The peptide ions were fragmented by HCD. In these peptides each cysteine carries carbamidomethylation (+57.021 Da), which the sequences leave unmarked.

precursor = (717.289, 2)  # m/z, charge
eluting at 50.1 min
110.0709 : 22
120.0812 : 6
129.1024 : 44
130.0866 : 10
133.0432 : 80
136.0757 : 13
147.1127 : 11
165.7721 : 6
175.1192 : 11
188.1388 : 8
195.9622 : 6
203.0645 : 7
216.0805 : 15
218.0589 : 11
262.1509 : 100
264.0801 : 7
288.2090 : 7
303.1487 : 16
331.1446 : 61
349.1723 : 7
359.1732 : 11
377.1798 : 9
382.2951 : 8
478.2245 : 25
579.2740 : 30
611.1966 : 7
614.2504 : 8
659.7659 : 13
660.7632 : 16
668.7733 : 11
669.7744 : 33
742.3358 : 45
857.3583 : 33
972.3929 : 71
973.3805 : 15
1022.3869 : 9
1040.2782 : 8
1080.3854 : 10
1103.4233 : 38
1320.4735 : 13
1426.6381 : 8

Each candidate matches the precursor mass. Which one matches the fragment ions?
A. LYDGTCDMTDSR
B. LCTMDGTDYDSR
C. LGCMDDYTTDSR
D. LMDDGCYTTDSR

C fits best.

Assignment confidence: 99%
Ions assigned: imm C(cam) (133.04) | imm Y (136.08) | y1 (175.12) | internal DS (203.06) | internal GC (218.06) | y2 (262.15) | a3 (303.15) | b3 (331.14) | y3-H2O (359.17) | y3 (377.18) | y4 (478.22) | y5 (579.27) | y6 (742.34) | y7 (857.36) | y8 (972.39) | y9 (1103.42) | y11 (1320.47)